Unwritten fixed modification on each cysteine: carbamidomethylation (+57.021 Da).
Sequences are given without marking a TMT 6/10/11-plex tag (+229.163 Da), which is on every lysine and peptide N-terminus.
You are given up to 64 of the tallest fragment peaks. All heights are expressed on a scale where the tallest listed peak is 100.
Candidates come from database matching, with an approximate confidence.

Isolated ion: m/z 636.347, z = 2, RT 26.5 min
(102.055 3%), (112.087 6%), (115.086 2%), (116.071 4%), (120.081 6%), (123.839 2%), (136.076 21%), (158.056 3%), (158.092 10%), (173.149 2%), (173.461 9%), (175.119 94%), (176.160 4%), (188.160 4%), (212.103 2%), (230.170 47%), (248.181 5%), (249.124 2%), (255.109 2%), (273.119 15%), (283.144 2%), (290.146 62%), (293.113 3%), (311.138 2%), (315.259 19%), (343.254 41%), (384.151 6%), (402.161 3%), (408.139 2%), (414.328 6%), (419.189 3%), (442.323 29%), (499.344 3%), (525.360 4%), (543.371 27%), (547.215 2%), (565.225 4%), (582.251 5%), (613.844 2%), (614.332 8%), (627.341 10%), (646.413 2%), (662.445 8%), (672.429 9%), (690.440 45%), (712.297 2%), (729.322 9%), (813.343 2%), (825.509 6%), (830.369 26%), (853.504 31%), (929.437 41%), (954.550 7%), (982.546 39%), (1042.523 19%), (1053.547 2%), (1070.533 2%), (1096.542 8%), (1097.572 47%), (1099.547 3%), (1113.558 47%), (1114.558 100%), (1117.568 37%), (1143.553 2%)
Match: LVTFYEDR
Confidence: 0.99
Could also be: none
Theoretical neutral mass: 1270.6760 Da; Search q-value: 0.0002; From protein: Ketimine reductase mu-crystallin (CRYM, Q14894); Residues: 76-83; Organism: Homo sapiens; Measured neutral mass: 1270.679 Da; Order not fixed by the main ion series: none
Peak labels:
175.119 y1
290.146 y2
230.170 whole tag
1097.572 b7
690.440 b4
929.437 y7
343.254 b1
982.546 b6
853.504 b5
442.323 b2
543.371 b3
830.369 y6
136.076 imm. Y
315.259 a1
273.119 y2-NH3
158.092 y1-NH3
627.341 p-H2O²⁺
672.429 b4-H2O
729.322 y5
662.445 a4
954.550 a6
825.509 a5
414.328 a2
120.081 imm. F
112.087 imm. R-NH3
582.251 y4
525.360 b3-H2O
565.225 y4-NH3
402.161 y3-NH3
102.055 imm. E
293.113 internal-YE
419.189 y3
408.139 internal-YED
249.124 internal-TF
813.343 y6-NH3
712.297 y5-NH3
311.138 internal-FY
283.144 internal-FY-CO

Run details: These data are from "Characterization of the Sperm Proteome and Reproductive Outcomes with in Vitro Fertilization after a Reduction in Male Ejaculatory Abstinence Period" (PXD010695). The sample was obtained from Homo sapiens. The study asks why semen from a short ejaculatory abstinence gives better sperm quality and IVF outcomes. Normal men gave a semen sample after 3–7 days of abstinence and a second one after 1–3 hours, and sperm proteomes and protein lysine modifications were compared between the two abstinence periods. Experimental condition: material: sperm from semen; clinical group: normal. Protein cleavage by trypsin. Mass spectrometer Orbitrap Fusion, fragmentation HCD.